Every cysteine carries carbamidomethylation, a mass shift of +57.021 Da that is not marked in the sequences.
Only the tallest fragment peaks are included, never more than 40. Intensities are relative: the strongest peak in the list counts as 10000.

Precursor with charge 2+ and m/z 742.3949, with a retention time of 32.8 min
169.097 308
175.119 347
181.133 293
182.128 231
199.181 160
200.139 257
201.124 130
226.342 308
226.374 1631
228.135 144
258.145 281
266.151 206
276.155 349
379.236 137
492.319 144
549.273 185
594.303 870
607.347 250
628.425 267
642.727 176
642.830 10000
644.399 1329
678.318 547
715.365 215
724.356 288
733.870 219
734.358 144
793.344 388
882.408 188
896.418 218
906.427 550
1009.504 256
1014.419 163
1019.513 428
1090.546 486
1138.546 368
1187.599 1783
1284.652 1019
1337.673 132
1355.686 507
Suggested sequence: KAPPALIDECIEK (secure, 99%)
Modifications: only the fixed ones | Mass error: +0.0 ppm | Intensity explained: 74% | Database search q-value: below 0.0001 | From protein: TBC1 domain family member 1 (TBC1D1, Q86TI0) | Position in protein: 187-199 | Taxon: Homo sapiens | Neutral mass: 1482.775 Da | Stretches of unproven order: C10-I11
Assigned peaks:
169.097 308 <internal-AP>
175.119 347 <?>
181.133 293 <?>
182.128 231 <b2-H2O>
199.181 160 <?>
200.139 257 <b2>
201.124 130 <?>
226.342 308 <?>
226.374 1631 <?>
228.135 144 <?>
258.145 281 <y2-H2O>
266.151 206 <internal-APP>
276.155 349 <y2>
379.236 137 <internal-PPAL>
492.319 144 <internal-PPALI>
549.273 185 <y4>
594.303 870 <y10++>
607.347 250 <internal-PPALID>
628.425 267 <?>
642.727 176 <?>
642.830 10000 <y11++>
644.399 1329 <?>
678.318 547 <y5>
715.365 215 <?>
724.356 288 <?>
733.870 219 <?>
734.358 144 <?>
793.344 388 <y6>
882.408 188 <?>
896.418 218 <?>
906.427 550 <y7>
1009.504 256 <?>
1014.419 163 <?>
1019.513 428 <y8>
1090.546 486 <y9>
1138.546 368 <?>
1187.599 1783 <y10>
1284.652 1019 <y11>
1337.673 132 <b12>
1355.686 507 <y12>

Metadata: The origin of the sample is Homo sapiens. Recorded for this sample: strain: MCF7; material: cells; extract: pan-14-3-3 immunoprecipitation. The proteins underwent trypsin digestion. These are HCD spectra acquired on Orbitrap Exploris 480.